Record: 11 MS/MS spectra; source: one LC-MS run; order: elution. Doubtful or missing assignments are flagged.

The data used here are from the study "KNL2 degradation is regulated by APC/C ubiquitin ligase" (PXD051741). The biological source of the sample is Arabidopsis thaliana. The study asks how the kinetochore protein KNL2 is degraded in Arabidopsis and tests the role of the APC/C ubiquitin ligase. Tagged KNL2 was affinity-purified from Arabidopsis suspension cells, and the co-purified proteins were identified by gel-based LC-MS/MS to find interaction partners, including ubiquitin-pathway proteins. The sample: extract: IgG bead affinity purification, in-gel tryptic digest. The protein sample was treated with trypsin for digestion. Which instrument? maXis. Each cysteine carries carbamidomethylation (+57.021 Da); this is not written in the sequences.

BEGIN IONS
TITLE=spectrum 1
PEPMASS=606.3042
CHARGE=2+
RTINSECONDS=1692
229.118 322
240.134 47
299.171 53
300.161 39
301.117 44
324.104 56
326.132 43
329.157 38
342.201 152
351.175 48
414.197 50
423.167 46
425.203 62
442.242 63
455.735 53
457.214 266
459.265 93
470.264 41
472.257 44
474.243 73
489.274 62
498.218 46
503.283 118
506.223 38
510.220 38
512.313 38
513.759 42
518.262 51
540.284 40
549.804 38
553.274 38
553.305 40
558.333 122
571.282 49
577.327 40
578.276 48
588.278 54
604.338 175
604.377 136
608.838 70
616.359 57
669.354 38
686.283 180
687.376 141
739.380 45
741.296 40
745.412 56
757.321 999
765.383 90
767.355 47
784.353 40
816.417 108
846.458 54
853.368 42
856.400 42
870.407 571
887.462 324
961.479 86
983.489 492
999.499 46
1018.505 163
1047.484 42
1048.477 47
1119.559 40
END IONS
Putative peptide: VEIIAN(-nh3)DQGNR, probability 50%; or VEIIANDQGN(-nh3)R, probability 20%; or VEIIANDQ(-nh3)GNR, probability 5%; or anything else, probability 25%
The doubt is over which residue is modified.
Peaks accounted for, taking the likeliest candidate:
m/z 757.321: y7
m/z 870.407: y8
m/z 983.489: y9
m/z 229.118: b2
m/z 457.214: y4-NH3
m/z 686.283: y6
m/z 342.201: b3
m/z 474.243: y4
m/z 329.157: y3-NH3

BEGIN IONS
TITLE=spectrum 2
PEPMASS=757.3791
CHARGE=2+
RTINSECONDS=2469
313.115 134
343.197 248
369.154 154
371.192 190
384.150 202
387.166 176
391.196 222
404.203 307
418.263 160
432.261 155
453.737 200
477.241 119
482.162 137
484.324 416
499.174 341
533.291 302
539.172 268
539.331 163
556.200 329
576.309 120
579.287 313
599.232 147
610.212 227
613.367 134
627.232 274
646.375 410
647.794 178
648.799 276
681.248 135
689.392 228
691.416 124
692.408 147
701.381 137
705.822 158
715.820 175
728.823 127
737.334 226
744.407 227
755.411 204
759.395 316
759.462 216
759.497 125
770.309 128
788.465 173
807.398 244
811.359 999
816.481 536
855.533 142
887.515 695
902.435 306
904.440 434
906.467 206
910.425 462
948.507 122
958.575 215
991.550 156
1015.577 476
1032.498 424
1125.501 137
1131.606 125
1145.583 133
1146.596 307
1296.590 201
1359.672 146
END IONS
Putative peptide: (+26)-AGDNDGAAAVLDSAIK, probability 85%; or anything else, probability 15%
Backbone bonds with an ion: 9 of 15
Peaks accounted for:
m/z 887.515: y9
m/z 816.481: y8
m/z 1015.577: y11
m/z 646.375: y6
m/z 499.174: b5
m/z 556.200: b6
m/z 533.291: y5
m/z 627.232: b7
m/z 539.172: b6-NH3
m/z 610.212: b7-NH3
m/z 384.150: b4
m/z 418.263: y4
m/z 1359.672: y14
m/z 681.248: b8-NH3

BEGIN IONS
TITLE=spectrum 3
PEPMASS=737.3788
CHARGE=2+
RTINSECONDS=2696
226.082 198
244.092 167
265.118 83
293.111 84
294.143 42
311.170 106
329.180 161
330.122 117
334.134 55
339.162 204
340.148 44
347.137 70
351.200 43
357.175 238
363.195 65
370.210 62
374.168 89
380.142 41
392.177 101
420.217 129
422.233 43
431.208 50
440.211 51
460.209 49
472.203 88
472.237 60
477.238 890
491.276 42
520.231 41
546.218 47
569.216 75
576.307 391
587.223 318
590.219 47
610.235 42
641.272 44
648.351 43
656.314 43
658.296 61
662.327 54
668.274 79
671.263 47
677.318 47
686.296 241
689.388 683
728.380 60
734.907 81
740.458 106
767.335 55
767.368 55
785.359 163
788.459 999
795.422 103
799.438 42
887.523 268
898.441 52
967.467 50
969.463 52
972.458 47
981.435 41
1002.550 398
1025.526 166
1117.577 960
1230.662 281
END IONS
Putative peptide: (ac)-NSIDDVVLVGGSTR, probability 85%; or anything else, probability 15%
Molecular formula: C61H104N18O24
Backbone bonds with an ion: 10 of 13
Peaks accounted for:
m/z 788.459: y8
m/z 1117.577: y11
m/z 477.238: y5
m/z 689.388: y7
m/z 1002.550: y10
m/z 576.307: y6
m/z 587.223: b5
m/z 1230.662: y12
m/z 887.523: y9
m/z 686.296: b6
m/z 357.175: b3
m/z 339.162: b3-H2O
m/z 226.082: b2-H2O
m/z 244.092: b2
m/z 785.359: b7
m/z 329.180: a3
m/z 420.217: y4
m/z 472.203: b4
m/z 668.274: b6-H2O
m/z 569.216: b5-H2O
m/z 363.195: y3
m/z 658.296: a6
m/z 728.380: parent-H2O^2
m/z 898.441: b8
m/z 460.209: y5-NH3
m/z 340.148: b3-NH3

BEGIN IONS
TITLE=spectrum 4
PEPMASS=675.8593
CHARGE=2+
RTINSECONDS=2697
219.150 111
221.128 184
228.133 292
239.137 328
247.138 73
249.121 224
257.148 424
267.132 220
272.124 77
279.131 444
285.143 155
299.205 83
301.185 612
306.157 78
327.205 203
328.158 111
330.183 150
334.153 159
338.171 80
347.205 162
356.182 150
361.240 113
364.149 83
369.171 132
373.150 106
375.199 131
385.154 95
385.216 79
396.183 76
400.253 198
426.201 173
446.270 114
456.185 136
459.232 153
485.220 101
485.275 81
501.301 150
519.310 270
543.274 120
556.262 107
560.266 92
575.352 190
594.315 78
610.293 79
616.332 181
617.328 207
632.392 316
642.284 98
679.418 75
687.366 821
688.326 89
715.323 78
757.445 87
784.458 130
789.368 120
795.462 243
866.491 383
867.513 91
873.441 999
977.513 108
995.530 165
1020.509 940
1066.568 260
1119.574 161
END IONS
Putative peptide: (ac)-EIAEAYLGTTIK, probability 85%; or anything else, probability 15%
Molecular formula: C61H99N13O21
Backbone bonds with an ion: 7 of 11
Peaks accounted for:
m/z 257.148: a2
m/z 866.491: y8
m/z 632.392: y6
m/z 519.310: y5
m/z 1066.568: y10
m/z 795.462: y7
m/z 267.132: b2-H2O
m/z 995.530: y9
m/z 285.143: b2
m/z 501.301: y5-H2O
m/z 356.182: b3
m/z 361.240: y3
m/z 977.513: y9-H2O
m/z 556.262: b5
m/z 485.220: b4
m/z 364.149: internal EAY
m/z 338.171: b3-H2O
m/z 272.124: internal AEA

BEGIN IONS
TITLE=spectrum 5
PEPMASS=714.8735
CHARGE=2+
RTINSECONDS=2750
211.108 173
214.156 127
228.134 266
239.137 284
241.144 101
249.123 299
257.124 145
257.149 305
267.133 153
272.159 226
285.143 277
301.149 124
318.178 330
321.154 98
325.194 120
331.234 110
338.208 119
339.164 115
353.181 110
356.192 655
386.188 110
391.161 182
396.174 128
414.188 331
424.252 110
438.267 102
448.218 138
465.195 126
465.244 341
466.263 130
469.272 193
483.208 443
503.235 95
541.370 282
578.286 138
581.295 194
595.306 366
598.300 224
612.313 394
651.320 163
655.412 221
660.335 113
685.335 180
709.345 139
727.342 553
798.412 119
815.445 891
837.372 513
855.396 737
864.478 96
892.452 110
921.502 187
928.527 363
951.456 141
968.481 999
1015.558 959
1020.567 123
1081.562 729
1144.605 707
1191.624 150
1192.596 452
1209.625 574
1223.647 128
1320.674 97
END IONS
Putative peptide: (ac)-ELESICNPIIAK, probability 55%; or anything else, probability 45%
Peaks accounted for:
m/z 1015.558: y9
m/z 815.445: y7
m/z 1144.605: y10
m/z 483.208: b4-H2O
m/z 928.527: y8
m/z 414.188: b3
m/z 257.149: a2
m/z 541.370: y5
m/z 285.143: b2
m/z 655.412: y6
m/z 267.133: b2-H2O
m/z 396.174: b3-H2O
m/z 798.412: y7-NH3
m/z 386.188: a3
m/z 331.234: y3
m/z 438.267: internal NPII

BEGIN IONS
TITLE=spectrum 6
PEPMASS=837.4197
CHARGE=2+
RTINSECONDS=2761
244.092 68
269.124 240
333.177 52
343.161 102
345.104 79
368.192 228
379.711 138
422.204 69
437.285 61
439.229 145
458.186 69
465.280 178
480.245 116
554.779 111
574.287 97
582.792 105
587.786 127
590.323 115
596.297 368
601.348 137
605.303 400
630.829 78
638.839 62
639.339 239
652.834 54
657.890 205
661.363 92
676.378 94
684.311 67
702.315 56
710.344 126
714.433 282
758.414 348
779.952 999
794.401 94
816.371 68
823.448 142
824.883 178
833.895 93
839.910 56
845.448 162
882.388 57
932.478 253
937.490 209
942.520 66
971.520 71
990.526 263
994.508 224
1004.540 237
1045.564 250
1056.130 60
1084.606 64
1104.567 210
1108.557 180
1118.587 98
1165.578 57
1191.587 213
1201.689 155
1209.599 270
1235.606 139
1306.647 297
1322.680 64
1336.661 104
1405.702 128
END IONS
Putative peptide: (+26)-NQVAMNPVNTVFDAK, probability 85%; or anything else, probability 15%
Backbone bonds with an ion: 8 of 14
Peaks accounted for:
m/z 1306.647: y12
m/z 990.526: y9
m/z 269.124: b2
m/z 368.192: b3
m/z 1104.567: y10
m/z 439.229: b4
m/z 1235.606: y11
m/z 1405.702: y13
m/z 480.245: y4
m/z 794.401: y7
m/z 422.204: b4-NH3
m/z 684.311: b6
m/z 333.177: y3

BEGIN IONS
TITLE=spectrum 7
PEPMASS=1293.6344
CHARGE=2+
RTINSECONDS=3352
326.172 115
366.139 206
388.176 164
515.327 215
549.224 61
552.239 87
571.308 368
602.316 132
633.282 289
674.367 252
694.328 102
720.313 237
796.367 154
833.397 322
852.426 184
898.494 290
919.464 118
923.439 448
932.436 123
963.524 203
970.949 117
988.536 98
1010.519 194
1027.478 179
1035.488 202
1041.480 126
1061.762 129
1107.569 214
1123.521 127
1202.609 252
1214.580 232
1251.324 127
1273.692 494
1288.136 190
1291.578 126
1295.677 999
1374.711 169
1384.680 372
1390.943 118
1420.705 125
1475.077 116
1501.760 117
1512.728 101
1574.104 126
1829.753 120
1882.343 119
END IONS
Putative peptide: (+26)-SINPDEAVAYGAAVQGAILSGEGNEK, probability 25%; or anything else, probability 75%
Peaks accounted for:
m/z 923.439: b9
m/z 1384.680: b14
m/z 833.397: y8
m/z 633.282: y6
m/z 1202.609: y12
m/z 720.313: y7
m/z 1214.580: b12
m/z 852.426: b8
m/z 1512.728: b15

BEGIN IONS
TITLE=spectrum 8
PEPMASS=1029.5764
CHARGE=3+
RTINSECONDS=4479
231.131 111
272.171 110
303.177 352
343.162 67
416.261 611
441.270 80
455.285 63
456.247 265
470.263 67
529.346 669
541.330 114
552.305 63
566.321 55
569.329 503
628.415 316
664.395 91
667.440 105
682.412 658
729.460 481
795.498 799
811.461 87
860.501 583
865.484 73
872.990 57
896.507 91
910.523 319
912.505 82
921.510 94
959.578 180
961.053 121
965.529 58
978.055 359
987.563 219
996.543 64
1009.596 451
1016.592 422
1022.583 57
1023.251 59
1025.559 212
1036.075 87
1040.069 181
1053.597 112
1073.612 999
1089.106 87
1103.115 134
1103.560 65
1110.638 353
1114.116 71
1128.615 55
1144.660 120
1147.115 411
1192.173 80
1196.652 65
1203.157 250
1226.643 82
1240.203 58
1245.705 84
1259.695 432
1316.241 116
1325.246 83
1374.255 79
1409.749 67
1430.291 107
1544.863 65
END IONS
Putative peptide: no confident match

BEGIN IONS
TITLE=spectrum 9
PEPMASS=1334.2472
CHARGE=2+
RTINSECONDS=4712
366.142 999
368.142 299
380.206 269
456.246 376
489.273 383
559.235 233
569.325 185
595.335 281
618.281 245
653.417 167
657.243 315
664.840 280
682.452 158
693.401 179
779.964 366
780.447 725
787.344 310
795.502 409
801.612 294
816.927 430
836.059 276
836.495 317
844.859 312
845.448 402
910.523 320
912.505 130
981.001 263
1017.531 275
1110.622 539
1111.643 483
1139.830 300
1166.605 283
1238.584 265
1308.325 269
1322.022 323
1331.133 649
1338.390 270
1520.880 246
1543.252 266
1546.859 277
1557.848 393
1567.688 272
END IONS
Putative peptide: VQDLLLLDVTPLSLGLETAGGVMTVL, probability 60%; or anything else, probability 40%
Peaks accounted for:
m/z 1110.622: b10
m/z 795.502: b7
m/z 1557.848: y16
m/z 456.246: b4
m/z 910.523: b8
m/z 1520.880: b14
m/z 569.325: b5

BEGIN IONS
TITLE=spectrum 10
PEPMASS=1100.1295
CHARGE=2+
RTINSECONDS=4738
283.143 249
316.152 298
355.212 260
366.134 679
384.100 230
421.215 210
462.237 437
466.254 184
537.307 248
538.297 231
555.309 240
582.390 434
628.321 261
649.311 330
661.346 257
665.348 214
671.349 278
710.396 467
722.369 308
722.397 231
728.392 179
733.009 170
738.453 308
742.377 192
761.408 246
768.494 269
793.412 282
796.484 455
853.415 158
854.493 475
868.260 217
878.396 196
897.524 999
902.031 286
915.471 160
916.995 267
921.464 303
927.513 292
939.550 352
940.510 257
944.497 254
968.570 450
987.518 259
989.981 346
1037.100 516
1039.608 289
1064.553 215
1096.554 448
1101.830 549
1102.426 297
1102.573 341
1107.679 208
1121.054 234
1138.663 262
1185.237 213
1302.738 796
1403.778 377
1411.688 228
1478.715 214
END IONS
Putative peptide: ELLLLDVTPLSLGIETLGGVF, probability 70%; or anything else, probability 30%
Peaks accounted for:
m/z 897.524: b8
m/z 1302.738: y13
m/z 796.484: b7
m/z 582.390: b5
m/z 1403.778: y14
m/z 722.369: y7
m/z 768.494: a7
m/z 1107.679: b10

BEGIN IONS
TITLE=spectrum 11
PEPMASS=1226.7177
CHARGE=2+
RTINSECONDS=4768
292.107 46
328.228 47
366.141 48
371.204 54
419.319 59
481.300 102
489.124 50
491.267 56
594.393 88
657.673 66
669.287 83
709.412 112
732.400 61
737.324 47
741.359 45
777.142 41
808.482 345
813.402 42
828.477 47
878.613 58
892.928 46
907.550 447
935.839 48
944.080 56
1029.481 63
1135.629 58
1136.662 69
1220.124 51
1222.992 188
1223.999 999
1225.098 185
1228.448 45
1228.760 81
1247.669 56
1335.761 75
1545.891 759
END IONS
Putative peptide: unknown